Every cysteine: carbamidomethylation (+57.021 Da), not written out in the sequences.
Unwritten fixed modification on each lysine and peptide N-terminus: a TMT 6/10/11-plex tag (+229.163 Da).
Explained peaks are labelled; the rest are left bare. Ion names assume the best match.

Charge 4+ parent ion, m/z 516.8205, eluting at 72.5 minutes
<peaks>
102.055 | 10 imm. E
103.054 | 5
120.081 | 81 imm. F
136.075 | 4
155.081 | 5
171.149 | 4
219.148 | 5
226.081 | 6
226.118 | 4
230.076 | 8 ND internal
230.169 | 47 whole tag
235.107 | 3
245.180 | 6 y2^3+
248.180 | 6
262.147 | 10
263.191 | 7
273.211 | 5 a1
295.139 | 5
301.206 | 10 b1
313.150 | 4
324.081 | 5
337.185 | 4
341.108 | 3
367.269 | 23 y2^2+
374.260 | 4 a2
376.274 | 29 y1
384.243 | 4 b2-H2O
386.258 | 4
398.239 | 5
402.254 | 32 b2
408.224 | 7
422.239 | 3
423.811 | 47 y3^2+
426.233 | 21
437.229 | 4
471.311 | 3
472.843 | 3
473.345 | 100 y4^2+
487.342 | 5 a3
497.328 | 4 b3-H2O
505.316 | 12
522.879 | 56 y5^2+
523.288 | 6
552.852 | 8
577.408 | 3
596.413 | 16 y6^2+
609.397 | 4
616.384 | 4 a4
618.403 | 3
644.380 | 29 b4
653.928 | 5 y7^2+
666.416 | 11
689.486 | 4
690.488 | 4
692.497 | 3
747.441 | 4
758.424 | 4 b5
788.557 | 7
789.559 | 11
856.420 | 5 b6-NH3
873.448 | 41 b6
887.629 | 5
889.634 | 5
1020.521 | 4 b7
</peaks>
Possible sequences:
1. ATLENDFVVLKK (confidence 99%)
Monoisotopic mass: 2063.2599 Da | Precursor error: -3.4 ppm | Backbone bonds with an ion: 10 of 11 | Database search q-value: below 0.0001

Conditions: Sample species: Mus musculus. Experimental condition: material: CD4+ T cell blasts; extract: streptavidin affinity purification; mixed: p110δ-AviTag vs control pull-down, unstimulated vs TCR-stimulated. Digest: trypsin. The measurements used Q Exactive Plus as the mass spectrometer and HCD for fragmentation.